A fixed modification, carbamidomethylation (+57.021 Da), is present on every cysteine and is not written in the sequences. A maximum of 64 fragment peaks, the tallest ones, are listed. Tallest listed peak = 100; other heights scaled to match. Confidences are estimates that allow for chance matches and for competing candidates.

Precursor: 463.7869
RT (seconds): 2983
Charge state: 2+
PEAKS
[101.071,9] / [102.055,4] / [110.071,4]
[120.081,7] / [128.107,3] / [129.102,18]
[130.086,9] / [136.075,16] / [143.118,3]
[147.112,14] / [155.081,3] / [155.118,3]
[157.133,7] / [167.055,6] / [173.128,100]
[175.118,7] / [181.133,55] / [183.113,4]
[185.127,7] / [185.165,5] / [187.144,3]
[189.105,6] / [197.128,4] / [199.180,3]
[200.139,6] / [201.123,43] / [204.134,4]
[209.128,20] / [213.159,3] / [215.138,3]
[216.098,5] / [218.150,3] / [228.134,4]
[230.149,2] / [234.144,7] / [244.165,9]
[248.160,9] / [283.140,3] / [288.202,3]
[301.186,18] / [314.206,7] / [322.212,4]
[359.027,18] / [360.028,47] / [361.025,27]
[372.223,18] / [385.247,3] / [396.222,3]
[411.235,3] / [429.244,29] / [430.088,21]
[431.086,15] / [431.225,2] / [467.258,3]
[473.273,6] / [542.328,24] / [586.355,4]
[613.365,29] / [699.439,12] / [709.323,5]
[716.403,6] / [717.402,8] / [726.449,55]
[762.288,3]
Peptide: TVLAIGPGAK [99%]
PTMs: none; Theoretical neutral mass: 925.5597 Da; Precursor error: -0.5 ppm; Protein: peptidyl-tRNA hydrolase (AXG93_1478s1010, A0A176VKS0); Species: Marchantia polymorpha; Observed mass: 925.559 Da
Marked peaks: a(2) = 173.128, y(8) = 726.449, b(2) = 201.123, y(7) = 613.365, y(5) = 429.244, y(6) = 542.328, y(1)-18 = 129.102, y(4) = 372.223, y(1) = 147.112, y(1)-17 = 130.086, int. LA = 185.127, b(3) = 314.206, int. LA-28 = 157.133, y(2)-18 = 200.139, int. VL-28 = 185.165, b(2)-18 = 183.113, int. GP = 155.081, int. GPGA = 283.140, b(4) = 385.247, int. VL = 213.159, y(2) = 218.150

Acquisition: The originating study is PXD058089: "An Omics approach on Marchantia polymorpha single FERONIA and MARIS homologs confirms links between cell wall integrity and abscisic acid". The sample comes from Marchantia polymorpha. Experimental condition: run type: fraction series; material: thallus with rhizoids; pooled conditions: Tak-1, Tak-2, Mpfer-1, Mpmri-1; extract: strong cation exchange fractionation; fraction: SCX fraction 5. The protease here was trypsin. Fragmentation was carried out by HCD, with Q Exactive Plus as the instrument.